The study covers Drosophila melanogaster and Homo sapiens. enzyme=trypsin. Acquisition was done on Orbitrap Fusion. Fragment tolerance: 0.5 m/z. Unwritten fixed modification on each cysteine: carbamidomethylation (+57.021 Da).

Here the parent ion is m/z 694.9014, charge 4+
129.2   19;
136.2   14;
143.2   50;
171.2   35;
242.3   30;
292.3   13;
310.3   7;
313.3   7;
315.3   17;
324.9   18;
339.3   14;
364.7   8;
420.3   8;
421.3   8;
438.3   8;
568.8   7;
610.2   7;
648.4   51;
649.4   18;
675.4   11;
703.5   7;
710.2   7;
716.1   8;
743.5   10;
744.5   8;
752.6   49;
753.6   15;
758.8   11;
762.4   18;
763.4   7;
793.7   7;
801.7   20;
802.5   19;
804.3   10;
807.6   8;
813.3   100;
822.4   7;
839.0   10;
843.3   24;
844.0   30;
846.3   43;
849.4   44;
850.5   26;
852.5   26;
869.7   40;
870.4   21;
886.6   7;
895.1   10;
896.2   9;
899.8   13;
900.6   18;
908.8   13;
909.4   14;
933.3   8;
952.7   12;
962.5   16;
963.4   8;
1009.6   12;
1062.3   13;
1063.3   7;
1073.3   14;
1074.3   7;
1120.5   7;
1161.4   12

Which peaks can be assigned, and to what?
315.3: y3 +PAK; 675.4: y6 +MTK; 822.4: y7 +F; 1120.5: y10 +GQL; 952.7: y17++; 1073.3: y19++ +QL; 758.8: y20+++ +Q; 813.3: y21+++ +Y; 846.3: y22+++ +V; 869.7: y23+++ +A; 171.2: b2 +GL; 242.3: b3 +A; 129.2: y1-H2O; 743.5: b7-NH3; 143.2: a2; 313.3: a4; 716.1: y19+++ or y13-H2O++; 136.2: immonium Y

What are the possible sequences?
GLAVYQQLLDKVSLKGQLFMTKPAK
Match confidence: confident

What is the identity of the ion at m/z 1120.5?
mz=1120.5; ion=y10; description=the last 10 residues (GQLFMTKPAK), charge 1+

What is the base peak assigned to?
m/z 813.3, ion y21+++, the last 21 residues (YQQLLDKVSLKGQLFMTKPAK), charge 3+.

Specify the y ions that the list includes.
y3, y6, y7, y10, y17, y19, y20, y21, y22 and y23.

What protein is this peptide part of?
Integrator complex subunit 14 (IntS14, Q9VPY0, Drosophila melanogaster), residues 166 to 190.